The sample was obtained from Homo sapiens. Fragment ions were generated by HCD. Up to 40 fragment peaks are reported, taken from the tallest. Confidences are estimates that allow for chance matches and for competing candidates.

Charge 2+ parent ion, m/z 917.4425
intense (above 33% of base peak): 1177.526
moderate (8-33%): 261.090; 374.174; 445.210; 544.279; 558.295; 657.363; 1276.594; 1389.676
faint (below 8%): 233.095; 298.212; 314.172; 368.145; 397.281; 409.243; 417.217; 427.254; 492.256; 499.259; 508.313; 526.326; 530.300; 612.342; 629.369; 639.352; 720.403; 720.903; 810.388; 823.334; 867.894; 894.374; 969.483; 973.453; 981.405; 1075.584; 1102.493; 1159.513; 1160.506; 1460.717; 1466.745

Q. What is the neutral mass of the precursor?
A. 1832.870 Da, which is the difference m/z − 1.00728 multiplied by 2.

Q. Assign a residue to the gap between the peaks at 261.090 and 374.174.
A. The distance between the peaks is 113.084, which fits the residue mass of leucine or isoleucine (L/I), 113.084.

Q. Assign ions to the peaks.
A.
- y3, 368.145
- y7, 823.334
- y8, 894.374
- y9, 981.405
- y11, 1177.526
- y12, 1276.594
- y13, 1389.676
- y14, 1460.717
- b2, 261.090
- b3, 374.174
- b4, 445.210
- b5, 558.295
- b6, 657.363
- b14, 1466.745
- y11-H2O, 1159.513
- y11-NH3, 1160.506
- b6-H2O, 639.352
- a2, 233.095
- a4, 417.217
- a5, 530.300
- a6, 629.369
- int. LAL, 298.212
- int. ELA, 314.172
- int. LALV, 397.281
- int. ELAL, 427.254
- int. PVSAH, 492.256

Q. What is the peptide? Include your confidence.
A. MELALVPVSAHGNFYEG
Estimated probability: 99%
Lower-ranked matches: none